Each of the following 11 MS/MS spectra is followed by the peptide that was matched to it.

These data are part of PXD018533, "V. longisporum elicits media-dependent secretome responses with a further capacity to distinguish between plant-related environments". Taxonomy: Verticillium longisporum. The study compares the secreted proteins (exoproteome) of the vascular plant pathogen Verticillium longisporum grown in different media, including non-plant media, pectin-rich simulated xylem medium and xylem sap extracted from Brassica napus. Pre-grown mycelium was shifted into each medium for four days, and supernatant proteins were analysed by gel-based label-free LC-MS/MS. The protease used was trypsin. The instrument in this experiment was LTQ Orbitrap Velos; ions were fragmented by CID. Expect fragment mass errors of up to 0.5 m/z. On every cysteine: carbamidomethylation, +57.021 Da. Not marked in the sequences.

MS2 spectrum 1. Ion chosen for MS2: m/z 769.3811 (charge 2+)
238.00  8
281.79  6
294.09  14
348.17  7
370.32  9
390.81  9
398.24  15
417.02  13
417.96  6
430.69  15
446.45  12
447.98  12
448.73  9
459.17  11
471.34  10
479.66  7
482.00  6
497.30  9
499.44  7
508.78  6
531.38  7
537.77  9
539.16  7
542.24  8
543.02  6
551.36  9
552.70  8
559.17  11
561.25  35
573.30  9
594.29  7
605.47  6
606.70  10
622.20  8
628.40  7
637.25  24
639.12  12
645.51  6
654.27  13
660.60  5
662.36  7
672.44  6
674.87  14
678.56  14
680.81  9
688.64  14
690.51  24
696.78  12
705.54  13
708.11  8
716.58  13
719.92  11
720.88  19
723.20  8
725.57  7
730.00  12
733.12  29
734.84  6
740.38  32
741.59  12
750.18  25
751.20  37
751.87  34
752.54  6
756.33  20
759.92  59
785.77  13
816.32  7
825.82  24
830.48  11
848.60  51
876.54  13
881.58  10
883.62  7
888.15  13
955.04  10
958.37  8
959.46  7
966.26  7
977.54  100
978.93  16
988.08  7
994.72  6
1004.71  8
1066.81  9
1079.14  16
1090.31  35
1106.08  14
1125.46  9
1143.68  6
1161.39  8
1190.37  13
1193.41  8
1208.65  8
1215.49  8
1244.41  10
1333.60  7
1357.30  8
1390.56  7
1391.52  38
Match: GGVYALEWTDDAIK
Confidence: 0.99
Monoisotopic mass: 1536.7460 Da
Identified fragments: 446.45 [y4], 662.36 [y6], 848.60 [y7], 977.54 [y8], 1090.31 [y9], 690.51 [b7], 876.54 [b8], 1391.52 [b13], 830.48 [y7-H2O], 1143.68 [y10-H2O], 672.44 [b7-H2O], 561.25 [y5 or b6], 759.92 [precursor-H2O++]

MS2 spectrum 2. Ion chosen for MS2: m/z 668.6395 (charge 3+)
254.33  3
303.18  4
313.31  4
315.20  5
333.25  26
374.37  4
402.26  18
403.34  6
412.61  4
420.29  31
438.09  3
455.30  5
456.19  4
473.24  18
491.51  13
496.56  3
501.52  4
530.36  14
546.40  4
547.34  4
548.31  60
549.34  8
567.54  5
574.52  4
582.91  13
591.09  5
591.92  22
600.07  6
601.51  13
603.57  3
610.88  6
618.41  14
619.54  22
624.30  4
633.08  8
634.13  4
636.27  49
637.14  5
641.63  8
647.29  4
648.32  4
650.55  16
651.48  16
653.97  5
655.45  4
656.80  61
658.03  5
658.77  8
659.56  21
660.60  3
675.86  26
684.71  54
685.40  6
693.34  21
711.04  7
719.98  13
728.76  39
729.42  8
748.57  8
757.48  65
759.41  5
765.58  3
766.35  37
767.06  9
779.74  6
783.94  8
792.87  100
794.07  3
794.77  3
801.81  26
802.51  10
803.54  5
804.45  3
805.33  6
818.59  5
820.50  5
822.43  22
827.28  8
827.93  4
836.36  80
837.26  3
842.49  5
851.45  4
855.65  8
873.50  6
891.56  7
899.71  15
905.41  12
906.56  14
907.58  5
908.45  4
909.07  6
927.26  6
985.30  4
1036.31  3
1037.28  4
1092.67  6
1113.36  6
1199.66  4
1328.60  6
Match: TSNVAYGEYQNTGAGASGTR
Confidence: 0.99
Monoisotopic mass: 2002.8981 Da
Identified fragments: 333.25 [y3], 420.29 [y4], 548.31 [y6], 619.54 [y7], 891.56 [y10], 591.92 [y12++], 684.71 [y14++], 766.35 [y15++], 801.81 [y16++], 851.45 [y17++], 303.18 [b3], 402.26 [b4], 473.24 [b5], 636.27 [b6], 693.34 [b7], 822.43 [b8], 1328.60 [b12], 728.76 [b14++], 757.48 [b15++], 792.87 [b16++], 836.36 [b17++], 315.20 [y3-H2O], 530.36 [y6-H2O], 759.41 [y9-H2O], 873.50 [y10-H2O], 582.91 [y12-H2O++], 675.86 [y14-H2O++], 455.30 [b5-H2O], 618.41 [b6-H2O], 805.33 [b8-NH3], 719.98 [b14-H2O++], 906.56 [b19-H2O++], 403.34 [b4 iso1], 549.34 [y6 iso1], 637.14 [b6 iso1]

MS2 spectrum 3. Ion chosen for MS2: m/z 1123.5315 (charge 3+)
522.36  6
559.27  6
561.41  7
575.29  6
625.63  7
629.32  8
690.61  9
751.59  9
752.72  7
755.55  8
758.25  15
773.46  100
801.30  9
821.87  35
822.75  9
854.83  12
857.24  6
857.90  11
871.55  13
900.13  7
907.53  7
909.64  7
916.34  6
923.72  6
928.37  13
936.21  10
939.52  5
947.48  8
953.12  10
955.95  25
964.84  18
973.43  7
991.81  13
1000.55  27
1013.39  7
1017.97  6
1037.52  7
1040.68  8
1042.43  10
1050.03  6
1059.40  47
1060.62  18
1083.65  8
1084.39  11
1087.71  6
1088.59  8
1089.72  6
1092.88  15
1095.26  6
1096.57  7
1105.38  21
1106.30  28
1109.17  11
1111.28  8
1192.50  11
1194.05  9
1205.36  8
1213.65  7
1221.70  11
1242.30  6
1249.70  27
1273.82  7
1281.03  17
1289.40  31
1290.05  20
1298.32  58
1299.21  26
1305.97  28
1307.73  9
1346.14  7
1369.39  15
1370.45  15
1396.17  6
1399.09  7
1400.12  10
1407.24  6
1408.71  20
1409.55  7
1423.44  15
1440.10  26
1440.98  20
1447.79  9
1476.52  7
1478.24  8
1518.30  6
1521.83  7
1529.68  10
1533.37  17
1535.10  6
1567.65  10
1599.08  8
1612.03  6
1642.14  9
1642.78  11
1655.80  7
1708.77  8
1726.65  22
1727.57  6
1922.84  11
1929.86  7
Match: LISDEAEIGGVGEVAGGTAPVDTDGDGIPDAWER
Confidence: 0.90
Monoisotopic mass: 3367.5692 Da
Identified fragments: 561.41 [y4], 773.46 [y6], 1642.78 [y15], 821.87 [y15++], 964.84 [y19++], 1000.55 [y20++], 1050.03 [y21++], 1192.50 [y24++], 1249.70 [y26++], 1305.97 [y27++], 1370.45 [y28++], 629.32 [b6], 758.25 [b7], 871.55 [b8], 928.37 [b9], 1084.39 [b11], 1655.80 [b18], 1726.65 [b19], 1922.84 [b21], 1242.30 [b27++], 1298.32 [b28++], 1440.10 [b31++], 1533.37 [b32++], 955.95 [y19-H2O++], 1708.77 [b19-H2O], 953.12 [b21-H2O++], 1289.40 [b28-H2O++], 1727.57 [b19 iso1]

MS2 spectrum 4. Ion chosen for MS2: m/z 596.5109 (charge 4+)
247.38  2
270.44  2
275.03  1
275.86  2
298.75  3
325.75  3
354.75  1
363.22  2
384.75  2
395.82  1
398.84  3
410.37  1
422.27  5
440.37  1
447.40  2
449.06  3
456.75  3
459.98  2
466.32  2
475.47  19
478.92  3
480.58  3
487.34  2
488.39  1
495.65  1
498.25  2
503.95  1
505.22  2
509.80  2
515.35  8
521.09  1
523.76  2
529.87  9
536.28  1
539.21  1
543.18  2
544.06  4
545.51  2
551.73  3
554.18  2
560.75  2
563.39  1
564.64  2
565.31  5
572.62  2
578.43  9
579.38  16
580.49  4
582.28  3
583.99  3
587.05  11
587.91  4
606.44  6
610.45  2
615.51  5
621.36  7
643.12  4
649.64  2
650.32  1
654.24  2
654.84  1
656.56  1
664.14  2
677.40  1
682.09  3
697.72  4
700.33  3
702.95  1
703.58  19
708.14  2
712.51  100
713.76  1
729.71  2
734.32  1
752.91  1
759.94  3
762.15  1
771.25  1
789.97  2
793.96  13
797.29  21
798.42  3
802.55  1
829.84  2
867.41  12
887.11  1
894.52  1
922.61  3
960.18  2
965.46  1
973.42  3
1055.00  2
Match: DCM[Oxidation]VQFYPDNKEDESAYKK
Confidence: 0.99
Monoisotopic mass: 2382.0144 Da
Identified fragments: 606.44 [y10++], 712.51 [y12++], 475.47 [y12+++], 793.96 [y13++], 529.87 [y13+++], 867.41 [y14++], 797.29 [b6], 587.05 [b9++], 829.84 [b13++], 973.42 [b16++], 579.38 [y5-NH3], 703.58 [y17+++ or y12-H2O++], 580.49 [y5-NH3 iso1], 798.42 [b6 iso1]

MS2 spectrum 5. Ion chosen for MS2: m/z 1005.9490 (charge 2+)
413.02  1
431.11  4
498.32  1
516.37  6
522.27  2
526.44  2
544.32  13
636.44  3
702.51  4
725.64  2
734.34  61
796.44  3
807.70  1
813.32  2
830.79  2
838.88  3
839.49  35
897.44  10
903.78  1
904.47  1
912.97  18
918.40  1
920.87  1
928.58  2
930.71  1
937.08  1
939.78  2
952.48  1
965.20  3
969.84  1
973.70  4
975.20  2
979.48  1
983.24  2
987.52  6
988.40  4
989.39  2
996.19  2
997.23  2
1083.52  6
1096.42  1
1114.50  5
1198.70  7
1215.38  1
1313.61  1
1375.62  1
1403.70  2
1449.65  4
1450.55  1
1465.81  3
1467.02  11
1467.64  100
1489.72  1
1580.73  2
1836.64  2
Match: ADFPIPGDDSVTCNSLM[Oxidation]R
Confidence: 0.99
Monoisotopic mass: 2009.8823 Da | From protein: Uncharacterized protein (BN1708_006457, A0A0G4LF08)
Identified fragments: 522.27 [y4], 636.44 [y5], 796.44 [y6], 897.44 [y7], 1083.52 [y9], 1198.70 [y10], 1467.64 [y13], 734.34 [y13++], 839.49 [y15++], 912.97 [y16++], 431.11 [b4], 544.32 [b5], 813.32 [b8], 1114.50 [b11], 1375.62 [b13], 1449.65 [y13-H2O], 516.37 [a5], 987.52 [a10], 997.23 [precursor-H2O++]

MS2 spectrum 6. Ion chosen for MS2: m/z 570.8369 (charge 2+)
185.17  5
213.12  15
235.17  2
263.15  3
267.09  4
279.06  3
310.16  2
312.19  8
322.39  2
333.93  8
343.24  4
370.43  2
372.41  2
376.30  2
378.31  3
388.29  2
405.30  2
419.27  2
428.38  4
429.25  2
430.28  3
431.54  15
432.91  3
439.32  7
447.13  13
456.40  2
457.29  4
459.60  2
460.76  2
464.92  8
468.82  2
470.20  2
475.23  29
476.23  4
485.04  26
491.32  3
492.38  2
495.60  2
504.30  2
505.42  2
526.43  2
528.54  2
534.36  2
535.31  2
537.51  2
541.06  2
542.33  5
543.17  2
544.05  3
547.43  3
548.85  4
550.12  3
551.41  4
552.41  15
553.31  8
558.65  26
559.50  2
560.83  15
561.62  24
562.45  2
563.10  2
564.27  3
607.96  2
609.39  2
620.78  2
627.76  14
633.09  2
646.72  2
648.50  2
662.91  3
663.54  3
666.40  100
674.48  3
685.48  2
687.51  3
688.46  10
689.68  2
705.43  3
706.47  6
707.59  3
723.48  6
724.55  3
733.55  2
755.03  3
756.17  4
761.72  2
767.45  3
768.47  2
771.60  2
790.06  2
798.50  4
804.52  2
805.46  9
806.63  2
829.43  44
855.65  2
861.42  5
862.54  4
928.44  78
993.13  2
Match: IVVYPPEPVK
Confidence: 0.90
Monoisotopic mass: 1139.6590 Da
Identified fragments: 343.24 [y3], 666.40 [y6], 333.93 [y6++], 829.43 [y7], 928.44 [y8], 464.92 [y8++], 213.12 [b2], 312.19 [b3], 475.23 [b4], 798.50 [b7], 457.29 [b4-H2O], 185.17 [a2], 561.62 [precursor-H2O++], 476.23 [b4 iso1]

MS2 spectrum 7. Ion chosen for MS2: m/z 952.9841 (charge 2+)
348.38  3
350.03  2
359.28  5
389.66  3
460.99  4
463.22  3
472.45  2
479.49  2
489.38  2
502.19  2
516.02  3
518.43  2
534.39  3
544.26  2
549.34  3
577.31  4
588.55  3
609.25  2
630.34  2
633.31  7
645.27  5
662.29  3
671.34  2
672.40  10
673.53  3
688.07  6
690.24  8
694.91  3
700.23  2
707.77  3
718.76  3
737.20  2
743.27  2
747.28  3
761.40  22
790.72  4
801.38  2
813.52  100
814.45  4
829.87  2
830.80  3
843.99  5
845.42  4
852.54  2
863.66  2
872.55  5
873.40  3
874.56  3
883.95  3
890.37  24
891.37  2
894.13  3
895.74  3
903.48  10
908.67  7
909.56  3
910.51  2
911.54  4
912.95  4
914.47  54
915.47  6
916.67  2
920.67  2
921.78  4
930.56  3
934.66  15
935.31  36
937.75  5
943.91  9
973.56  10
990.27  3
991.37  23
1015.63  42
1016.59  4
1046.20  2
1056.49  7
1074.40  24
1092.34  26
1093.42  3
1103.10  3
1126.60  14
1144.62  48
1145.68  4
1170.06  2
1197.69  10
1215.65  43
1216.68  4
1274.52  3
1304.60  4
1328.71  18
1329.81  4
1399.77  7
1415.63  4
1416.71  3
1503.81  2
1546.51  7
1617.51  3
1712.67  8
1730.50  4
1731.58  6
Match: VQDYALAETTPDELAIR
Confidence: 0.99
Monoisotopic mass: 1903.9527 Da
Identified fragments: 359.28 [y3], 472.45 [y4], 813.52 [y7], 914.47 [y8], 1015.63 [y9], 1144.62 [y10], 1215.65 [y11], 1328.71 [y12], 1399.77 [y13], 903.48 [y16++], 577.31 [b5], 690.24 [b6], 761.40 [b7], 890.37 [b8], 991.37 [b9], 1092.34 [b10], 1304.60 [b12], 1126.60 [y10-H2O], 1197.69 [y11-H2O], 672.40 [b6-H2O], 973.56 [b9-H2O], 1074.40 [b10-H2O], 1415.63 [b13-H2O], 549.34 [a5], 662.29 [a6], 943.91 [precursor-H2O++], 673.53 [b6-H2O iso1], 814.45 [y7 iso1], 891.37 [b8 iso1], 915.47 [y8 iso1], 1016.59 [y9 iso1], 1093.42 [b10 iso1], 1145.68 [y10 iso1], 1216.68 [y11 iso1], 1329.81 [y12 iso1]

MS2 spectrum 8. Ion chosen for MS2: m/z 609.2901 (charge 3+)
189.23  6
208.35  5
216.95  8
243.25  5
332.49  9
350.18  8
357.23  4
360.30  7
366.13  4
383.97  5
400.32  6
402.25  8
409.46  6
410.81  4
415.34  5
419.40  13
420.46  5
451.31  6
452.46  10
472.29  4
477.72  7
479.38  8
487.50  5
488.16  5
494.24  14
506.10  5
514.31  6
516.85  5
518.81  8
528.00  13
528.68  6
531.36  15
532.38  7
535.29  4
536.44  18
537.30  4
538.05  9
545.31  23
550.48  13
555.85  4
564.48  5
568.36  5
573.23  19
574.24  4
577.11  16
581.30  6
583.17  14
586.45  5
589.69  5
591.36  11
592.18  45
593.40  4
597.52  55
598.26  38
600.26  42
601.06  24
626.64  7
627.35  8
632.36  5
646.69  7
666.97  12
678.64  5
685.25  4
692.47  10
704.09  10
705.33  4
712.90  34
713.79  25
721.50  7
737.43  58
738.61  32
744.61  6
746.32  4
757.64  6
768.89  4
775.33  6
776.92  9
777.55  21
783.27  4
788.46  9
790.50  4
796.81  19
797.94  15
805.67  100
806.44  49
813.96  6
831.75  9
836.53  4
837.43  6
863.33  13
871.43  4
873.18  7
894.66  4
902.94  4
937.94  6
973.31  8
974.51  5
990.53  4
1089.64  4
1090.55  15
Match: TDGQGNSKDSVQDSFIK
Confidence: 0.99
Monoisotopic mass: 1824.8490 Da
Identified fragments: 494.24 [y4], 737.43 [y6], 836.53 [y7], 627.35 [y11++], 712.90 [y13++], 776.92 [y14++], 805.67 [y15++], 863.33 [y16++], 216.95 [b2], 402.25 [b4], 573.23 [b6], 788.46 [b8], 452.46 [b9++], 990.53 [b10], 666.97 [b13++], 591.36 [y5-H2O], 704.09 [y13-H2O++], 536.44 [b11-H2O++], 600.26 [b12-H2O++], 545.31 [b11++ or a6], 574.24 [b6 iso1], 738.61 [y6 iso1]

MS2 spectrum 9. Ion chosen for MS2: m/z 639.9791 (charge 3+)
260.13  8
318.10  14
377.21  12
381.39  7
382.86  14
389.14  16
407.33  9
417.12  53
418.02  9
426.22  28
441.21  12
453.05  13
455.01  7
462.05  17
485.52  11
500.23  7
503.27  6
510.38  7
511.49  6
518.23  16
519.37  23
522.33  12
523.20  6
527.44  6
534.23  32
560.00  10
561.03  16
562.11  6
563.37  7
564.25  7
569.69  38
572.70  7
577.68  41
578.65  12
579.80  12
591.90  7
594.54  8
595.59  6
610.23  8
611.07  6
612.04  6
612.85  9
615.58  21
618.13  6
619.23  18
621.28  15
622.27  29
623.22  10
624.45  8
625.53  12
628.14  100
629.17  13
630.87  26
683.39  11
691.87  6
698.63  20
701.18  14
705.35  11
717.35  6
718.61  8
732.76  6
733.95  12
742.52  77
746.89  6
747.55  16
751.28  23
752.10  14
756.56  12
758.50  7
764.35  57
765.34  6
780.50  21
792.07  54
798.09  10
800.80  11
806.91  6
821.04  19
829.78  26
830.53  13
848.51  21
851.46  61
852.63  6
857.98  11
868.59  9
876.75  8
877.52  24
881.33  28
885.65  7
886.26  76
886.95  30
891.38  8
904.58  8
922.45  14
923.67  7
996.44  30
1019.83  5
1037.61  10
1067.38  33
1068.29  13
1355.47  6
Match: FGLVTDFTDASQNDFLK
Confidence: 0.99
Monoisotopic mass: 1916.9156 Da
Identified fragments: 260.13 [y2], 407.33 [y3], 522.33 [y4], 764.35 [y6], 382.86 [y6++], 851.46 [y7], 426.22 [y7++], 922.45 [y8], 462.05 [y8++], 1037.61 [y9], 519.37 [y9++], 569.69 [y10++], 701.18 [y12++], 751.28 [y13++], 800.80 [y14++], 318.10 [b3], 417.12 [b4], 518.23 [b5], 780.50 [b7], 881.33 [b8], 441.21 [b8++], 996.44 [b9], 1067.38 [b10], 534.23 [b10++], 577.68 [b11++], 698.63 [b13++], 756.56 [b14++], 829.78 [b15++], 619.23 [y5-NH3], 510.38 [y9-H2O++], 691.87 [y12-H2O++], 742.52 [y13-H2O++], 792.07 [y14-H2O++], 500.23 [b5-H2O], 821.04 [b15-H2O++], 389.14 [y3-H2O or a4], 886.26 [y16++ or b16++], 418.02 [b4 iso1], 765.34 [y6 iso1], 852.63 [y7 iso1], 1068.29 [b10 iso1]

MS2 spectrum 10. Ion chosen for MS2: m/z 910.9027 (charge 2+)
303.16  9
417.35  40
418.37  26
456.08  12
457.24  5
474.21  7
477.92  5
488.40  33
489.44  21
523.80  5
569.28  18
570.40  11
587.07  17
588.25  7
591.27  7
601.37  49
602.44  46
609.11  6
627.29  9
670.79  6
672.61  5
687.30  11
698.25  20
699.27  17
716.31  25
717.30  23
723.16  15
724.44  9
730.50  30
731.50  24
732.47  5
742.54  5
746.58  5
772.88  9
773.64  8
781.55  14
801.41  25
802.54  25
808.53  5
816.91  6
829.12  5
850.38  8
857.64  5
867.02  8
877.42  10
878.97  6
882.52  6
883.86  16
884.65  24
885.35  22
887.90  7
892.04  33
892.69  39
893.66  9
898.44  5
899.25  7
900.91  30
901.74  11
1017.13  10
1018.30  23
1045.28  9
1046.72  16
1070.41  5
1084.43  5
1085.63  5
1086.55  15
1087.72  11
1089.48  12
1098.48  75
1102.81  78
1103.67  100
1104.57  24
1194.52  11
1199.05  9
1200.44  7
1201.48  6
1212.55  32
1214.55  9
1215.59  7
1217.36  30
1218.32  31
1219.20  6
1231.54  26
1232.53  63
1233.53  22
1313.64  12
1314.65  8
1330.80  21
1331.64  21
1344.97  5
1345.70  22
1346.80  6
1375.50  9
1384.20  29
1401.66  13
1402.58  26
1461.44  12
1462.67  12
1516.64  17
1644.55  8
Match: STGLSYNPGSDDGPYYK
Confidence: 0.99
Monoisotopic mass: 1819.7901 Da
Identified fragments: 627.29 [y5], 742.54 [y6], 1098.48 [y10], 1212.55 [y11], 1375.50 [y12], 816.91 [y15++], 723.16 [b7], 877.42 [b9], 1194.52 [b12], 591.27 [b6-H2O]

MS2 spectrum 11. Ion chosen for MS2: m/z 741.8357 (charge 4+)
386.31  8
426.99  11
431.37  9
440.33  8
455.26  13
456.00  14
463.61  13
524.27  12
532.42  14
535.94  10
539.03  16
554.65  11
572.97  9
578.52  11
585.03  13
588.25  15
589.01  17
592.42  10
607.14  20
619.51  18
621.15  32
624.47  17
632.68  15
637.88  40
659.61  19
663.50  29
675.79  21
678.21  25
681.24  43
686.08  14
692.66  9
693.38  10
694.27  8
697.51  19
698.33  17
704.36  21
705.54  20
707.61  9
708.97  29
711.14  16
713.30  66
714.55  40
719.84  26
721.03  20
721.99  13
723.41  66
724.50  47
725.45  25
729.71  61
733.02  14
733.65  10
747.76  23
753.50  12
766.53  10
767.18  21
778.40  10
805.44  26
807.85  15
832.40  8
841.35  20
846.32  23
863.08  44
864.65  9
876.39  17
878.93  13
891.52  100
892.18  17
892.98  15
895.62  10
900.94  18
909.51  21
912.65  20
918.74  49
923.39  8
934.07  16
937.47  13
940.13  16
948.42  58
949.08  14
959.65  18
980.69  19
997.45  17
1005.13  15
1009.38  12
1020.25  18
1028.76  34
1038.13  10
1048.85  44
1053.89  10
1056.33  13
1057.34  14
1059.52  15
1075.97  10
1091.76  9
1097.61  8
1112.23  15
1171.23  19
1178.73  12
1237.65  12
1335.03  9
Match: DPSKPVDLGCNGDDGYVHDAQCLIYR
Confidence: 0.99
Monoisotopic mass: 2963.3178 Da
Identified fragments: 923.39 [y7], 637.88 [y10++], 805.44 [y13++], 863.08 [y14++], 891.52 [y15++], 948.42 [y16++], 1028.76 [y17++], 1171.23 [y20++], 624.47 [b6], 909.51 [b9], 455.26 [b9++], 592.42 [b11++], 621.15 [b12++], 678.21 [b13++], 895.62 [b17++], 681.24 [b19+++], 426.99 [b8++ or y6++], 1057.34 [y18++ or b20++]